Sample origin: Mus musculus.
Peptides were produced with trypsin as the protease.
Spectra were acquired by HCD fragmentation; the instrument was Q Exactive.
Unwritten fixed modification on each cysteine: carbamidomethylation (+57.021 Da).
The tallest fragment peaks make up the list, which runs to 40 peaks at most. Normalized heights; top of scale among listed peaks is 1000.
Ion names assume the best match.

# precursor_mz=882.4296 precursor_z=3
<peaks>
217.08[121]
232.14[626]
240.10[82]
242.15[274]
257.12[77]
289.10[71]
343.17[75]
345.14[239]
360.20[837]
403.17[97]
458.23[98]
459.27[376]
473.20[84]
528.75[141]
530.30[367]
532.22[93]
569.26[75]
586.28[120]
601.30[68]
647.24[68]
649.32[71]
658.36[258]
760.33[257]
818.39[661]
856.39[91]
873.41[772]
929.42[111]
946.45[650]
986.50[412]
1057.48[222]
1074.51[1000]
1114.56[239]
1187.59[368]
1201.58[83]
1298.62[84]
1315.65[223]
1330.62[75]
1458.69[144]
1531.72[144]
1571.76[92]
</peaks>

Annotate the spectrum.
  232.14 y2
  360.20 y3
  459.27 y4
  530.30 y5
  658.36 y6
  818.39 y7
  946.45 y8
  1074.51 y9
  1187.59 y10
  1315.65 y11
  1531.72 y13
  403.17 b2
  532.22 b3
  647.24 b4
  760.33 b5
  873.41 b6
  986.50 b7
  1114.56 b8
  1201.58 b9
  601.30 b9^2+
  1330.62 b10
  1458.69 b11
  1571.76 b12
  343.17 y3-NH3
  929.42 y8-NH3
  1057.48 y9-NH3
  1298.62 y11-NH3
  856.39 b6-NH3
  217.08 int(SE)
  242.15 int(LQ)
  257.12 int(QQ)
  289.10 int(QC)
  345.14 int(QSE)
  458.23 int(LQSE)
  473.20 int(QSEQ)

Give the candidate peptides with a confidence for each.
CK(gg)EDLILQSEQIQQCQAVQGR
Certainty: 0.99

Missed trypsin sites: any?
Missed cleavages: none.

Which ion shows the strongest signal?
m/z 1074.51: y9, the last 9 residues (QQCQAVQGR), charge 1+.

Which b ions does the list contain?
b2, b3, b4, b5, b6, b7, b8, b9, b10, b11 and b12.